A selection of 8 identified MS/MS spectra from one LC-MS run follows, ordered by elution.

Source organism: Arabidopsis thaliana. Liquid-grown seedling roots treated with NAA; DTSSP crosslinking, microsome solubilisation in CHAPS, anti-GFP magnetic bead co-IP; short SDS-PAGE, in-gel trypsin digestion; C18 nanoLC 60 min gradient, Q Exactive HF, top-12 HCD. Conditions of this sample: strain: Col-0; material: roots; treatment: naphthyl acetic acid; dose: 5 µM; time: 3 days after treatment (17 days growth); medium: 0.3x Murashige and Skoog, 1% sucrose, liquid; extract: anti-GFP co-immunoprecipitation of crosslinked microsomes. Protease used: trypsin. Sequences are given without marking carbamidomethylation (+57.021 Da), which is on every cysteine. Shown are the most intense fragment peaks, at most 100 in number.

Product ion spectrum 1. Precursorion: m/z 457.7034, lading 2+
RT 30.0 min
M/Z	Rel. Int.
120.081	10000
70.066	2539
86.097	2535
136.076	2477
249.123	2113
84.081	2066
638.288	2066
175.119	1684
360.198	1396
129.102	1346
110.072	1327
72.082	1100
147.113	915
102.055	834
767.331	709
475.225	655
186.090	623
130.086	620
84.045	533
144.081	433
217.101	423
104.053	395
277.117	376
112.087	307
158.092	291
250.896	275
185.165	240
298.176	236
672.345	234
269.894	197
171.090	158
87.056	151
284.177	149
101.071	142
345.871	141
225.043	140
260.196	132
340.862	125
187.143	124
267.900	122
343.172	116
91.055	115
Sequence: FEYDNAR (secure)
Molecular formula: C40H55N11O14
Theoretical neutral mass: 913.3930 Da
Error: -0.8 ppm
Cleavages seen: 5 of 6
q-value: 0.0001
Protein: Lipid phosphate phosphatase gamma (LPPG, Q6NLA5)
Stretches of unproven order: N5-A6
Fragment annotation: E-H2O immonium 84.045 | N immonium 87.056 | E immonium 102.055 | R-NH3 immonium 112.087 | F immonium 120.081 | Y immonium 136.076 | y1-NH3 158.092 | y1 175.119 | a2 249.123 | b2 277.117 | y3-NH3 343.172 | y3 360.198 | y4 475.225 | y5 638.288 | y6 767.331

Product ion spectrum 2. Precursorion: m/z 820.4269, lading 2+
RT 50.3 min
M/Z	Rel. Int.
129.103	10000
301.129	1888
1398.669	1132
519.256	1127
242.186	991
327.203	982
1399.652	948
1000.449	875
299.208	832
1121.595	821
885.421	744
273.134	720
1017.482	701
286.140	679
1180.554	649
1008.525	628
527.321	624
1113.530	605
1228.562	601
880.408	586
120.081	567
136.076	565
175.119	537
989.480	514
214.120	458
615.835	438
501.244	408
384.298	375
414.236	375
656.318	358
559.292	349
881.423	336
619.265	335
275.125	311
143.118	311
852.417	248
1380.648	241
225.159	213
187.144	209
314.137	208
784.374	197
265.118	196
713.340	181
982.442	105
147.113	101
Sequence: LKGLDIDTAGHHYTV (secure)
Molecular formula: C73H114N20O23
Theoretical neutral mass: 1638.8366 Da
Error: +1.6 ppm
Cleavages seen: 10 of 14
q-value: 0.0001
Stretches of unproven order: L1-K2, H12-V15
Fragment annotation: Y immonium 136.076 | b2-NH3 225.159 | b2 242.186 | int GLD 286.140 | b3 299.208 | int KGLD 414.236 | y4-H2O 501.244 | y4 519.256 | b5 527.321 | y5 656.318 | y6 713.340 | y7 784.374 | y8 885.421 | y9-H2O 982.442 | y9 1000.449 | y10 1113.530 | b11 1121.595 | y11 1228.562 | y13-H2O 1380.648 | y13 1398.669

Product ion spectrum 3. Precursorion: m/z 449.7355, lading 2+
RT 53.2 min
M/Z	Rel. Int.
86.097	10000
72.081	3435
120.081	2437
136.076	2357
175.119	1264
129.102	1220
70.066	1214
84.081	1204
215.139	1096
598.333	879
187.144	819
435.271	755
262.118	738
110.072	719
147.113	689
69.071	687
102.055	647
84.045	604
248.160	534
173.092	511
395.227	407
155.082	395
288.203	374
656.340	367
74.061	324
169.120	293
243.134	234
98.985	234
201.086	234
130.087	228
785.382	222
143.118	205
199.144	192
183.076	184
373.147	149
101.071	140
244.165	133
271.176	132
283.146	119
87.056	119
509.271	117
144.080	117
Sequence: IEFNFTK (secure)
Molecular formula: C43H63N9O12
Theoretical neutral mass: 897.4596 Da
Error: -3.5 ppm
Cleavages seen: 6 of 6
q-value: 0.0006
Stretches of unproven order: none
Fragment annotation: T immonium 74.061 | E-H2O immonium 84.045 | K-NH3 immonium 84.081 | L/I immonium 86.097 | N immonium 87.056 | E immonium 102.055 | F immonium 120.081 | y1-H2O 129.102 | y1-NH3 130.087 | y1 147.113 | a2 215.139 | b2 243.134 | y2 248.160 | int FN 262.118 | y3 395.227 | y4 509.271 | y5 656.340 | y6 785.382

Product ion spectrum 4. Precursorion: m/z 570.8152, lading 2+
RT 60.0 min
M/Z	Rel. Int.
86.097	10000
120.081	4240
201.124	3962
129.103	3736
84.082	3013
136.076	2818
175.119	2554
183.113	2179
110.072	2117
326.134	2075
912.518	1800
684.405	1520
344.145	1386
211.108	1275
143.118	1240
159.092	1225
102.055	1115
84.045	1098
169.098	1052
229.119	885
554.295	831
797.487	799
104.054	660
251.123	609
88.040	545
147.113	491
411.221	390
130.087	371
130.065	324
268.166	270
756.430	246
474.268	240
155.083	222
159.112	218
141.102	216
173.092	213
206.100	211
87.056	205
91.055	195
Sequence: EVDLLPAVER (secure)
Molecular formula: C50H85N13O17
Theoretical neutral mass: 1139.6186 Da
Error: -2.4 ppm
Cleavages seen: 5 of 9
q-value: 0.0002
Stretches of unproven order: E1-V2, L5-P6, A7-E9
Fragment annotation: E-H2O immonium 84.045 | L/I immonium 86.097 | D immonium 88.040 | a1 102.055 | int PA-CO 141.102 | int PA 169.098 | y1 175.119 | a2 201.124 | b2-H2O 211.108 | b2 229.119 | int PAV 268.166 | b3-H2O 326.134 | b3 344.145 | y4 474.268 | y5-NH3 554.295 | y6 684.405 | y7 797.487 | y8 912.518

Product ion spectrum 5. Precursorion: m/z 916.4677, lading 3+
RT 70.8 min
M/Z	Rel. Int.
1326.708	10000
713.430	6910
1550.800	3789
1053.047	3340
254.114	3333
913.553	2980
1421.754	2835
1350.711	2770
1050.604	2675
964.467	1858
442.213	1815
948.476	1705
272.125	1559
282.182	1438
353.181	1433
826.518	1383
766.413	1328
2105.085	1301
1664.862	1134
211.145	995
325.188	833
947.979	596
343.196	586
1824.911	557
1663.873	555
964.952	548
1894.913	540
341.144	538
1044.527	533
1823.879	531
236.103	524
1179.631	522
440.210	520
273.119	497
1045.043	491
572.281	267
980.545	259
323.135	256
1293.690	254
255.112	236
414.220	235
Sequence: NASPSSVPIACIEAGNEHSLPNLTLR (secure)
Molecular formula: C116H191N35O40S
Theoretical neutral mass: 2746.3708 Da
Error: +3.8 ppm
Cleavages seen: 14 of 25
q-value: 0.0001
Stretches of unproven order: N1-S3, P4-V7, P8-I9, P21-R26
Fragment annotation: int PI 211.145 | int SPS-H2O 254.114 | b3-H2O 255.112 | int SPS 272.125 | b3 273.119 | int PIA 282.182 | int LPN 325.188 | int PIAC 442.213 | y6 713.430 | y7 826.518 | y8 913.553 | y17++ 947.979 | y19-NH3++ 1044.527 | y9 1050.604 | y19++ 1053.047 | y10 1179.631 | y11 1293.690 | y12 1350.711 | y13 1421.754 | y14 1550.800 | y15 1663.873 | y16 1823.879 | y17 1894.913 | y19 2105.085

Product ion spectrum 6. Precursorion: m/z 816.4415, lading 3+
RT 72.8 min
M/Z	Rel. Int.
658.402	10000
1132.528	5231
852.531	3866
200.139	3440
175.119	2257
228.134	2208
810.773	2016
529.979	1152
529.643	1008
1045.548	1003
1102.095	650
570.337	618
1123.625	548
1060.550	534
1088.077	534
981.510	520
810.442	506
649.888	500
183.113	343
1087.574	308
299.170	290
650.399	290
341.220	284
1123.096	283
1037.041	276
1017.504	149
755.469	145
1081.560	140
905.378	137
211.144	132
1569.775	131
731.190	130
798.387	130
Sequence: NLLEEFDRDHGIRPPTILGVR (probable)
Molecular formula: C108H175N33O32
Theoretical neutral mass: 2446.3081 Da
Error: -2.2 ppm
Cleavages seen: 8 of 20
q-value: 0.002
Stretches of unproven order: N1-L2, E4-R8, H10-R13, P15-G19
Fragment annotation: y1 175.119 | a2 200.139 | b2 228.134 | b3 341.220 | y12-NH3++ 649.888 | y12++ 658.402 | y7 755.469 | p-H2O+++ 810.442 | p-NH3+++ 810.773 | y8 852.531 | b8 1017.504 | y18-NH3++ 1045.548 | b19++ 1087.574 | b19++ M+1 1088.077 | y19-NH3++ 1102.095 | b9 1132.528

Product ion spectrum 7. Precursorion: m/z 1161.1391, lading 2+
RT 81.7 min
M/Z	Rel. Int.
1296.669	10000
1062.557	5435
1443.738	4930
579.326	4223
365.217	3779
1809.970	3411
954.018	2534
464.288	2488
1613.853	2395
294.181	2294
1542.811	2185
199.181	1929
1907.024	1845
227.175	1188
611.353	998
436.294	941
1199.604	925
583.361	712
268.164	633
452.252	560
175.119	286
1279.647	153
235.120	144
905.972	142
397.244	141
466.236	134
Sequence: LITSPPVAVFPHPLASDLSFGR (secure)
Molecular formula: C109H169N27O29
Theoretical neutral mass: 2320.2580 Da
Error: +2.5 ppm
Cleavages seen: 12 of 21
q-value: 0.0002
Stretches of unproven order: T3-S4, P6-V7, P13-D17, S19-G21
Fragment annotation: y1 175.119 | a2 199.181 | b2 227.175 | int PH 235.120 | int PVA 268.164 | int PPV 294.181 | int PPVA 365.217 | b4-H2O 397.244 | int PPVAV 464.288 | y4 466.236 | y5 579.326 | int PPVAVF 611.353 | y18++ 954.018 | y10 1062.557 | y11 1199.604 | y12-NH3 1279.647 | y12 1296.669 | y13 1443.738 | y14 1542.811 | y15 1613.853 | y17 1809.970 | y18 1907.024

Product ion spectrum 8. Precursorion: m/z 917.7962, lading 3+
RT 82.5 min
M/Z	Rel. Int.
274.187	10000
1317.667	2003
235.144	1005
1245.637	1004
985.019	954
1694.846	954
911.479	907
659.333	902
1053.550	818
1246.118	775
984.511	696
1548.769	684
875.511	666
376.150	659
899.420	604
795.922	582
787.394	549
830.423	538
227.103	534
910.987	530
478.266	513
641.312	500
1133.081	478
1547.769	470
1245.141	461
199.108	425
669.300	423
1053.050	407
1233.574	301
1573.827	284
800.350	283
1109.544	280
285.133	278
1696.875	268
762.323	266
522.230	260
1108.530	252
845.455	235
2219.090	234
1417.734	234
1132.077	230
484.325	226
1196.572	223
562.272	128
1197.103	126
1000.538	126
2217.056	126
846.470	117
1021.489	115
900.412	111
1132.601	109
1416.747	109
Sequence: VYPEGTHFMVPWFERPIIYDVR (probable)
Molecular formula: C132H187N31O32S
Theoretical neutral mass: 2750.3679 Da
Error: -0.4 ppm
Cleavages seen: 9 of 21
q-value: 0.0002
Stretches of unproven order: V1-Y2, P3-E4, G5-T6, P11-R15, P16-D20, V21-R22
Fragment annotation: int PE-CO 199.108 | int PE 227.103 | a2 235.144 | y2 274.187 | int HF 285.133 | int PEGTH 522.230 | int PEGTHF 669.300 | y12++ 795.922 | y20+++ 830.423 | y13++ 845.455 | y7 875.511 | y14++ 910.987 | y15++ 984.511 | y15++ M+1 985.019 | y16++ 1053.050 | y16++ M+1 1053.550 | y18++ 1132.077 | y20++ 1245.141 | y20++ M+1 1245.637 | y21-H2O++ 1317.667 | y12-NH3 1573.827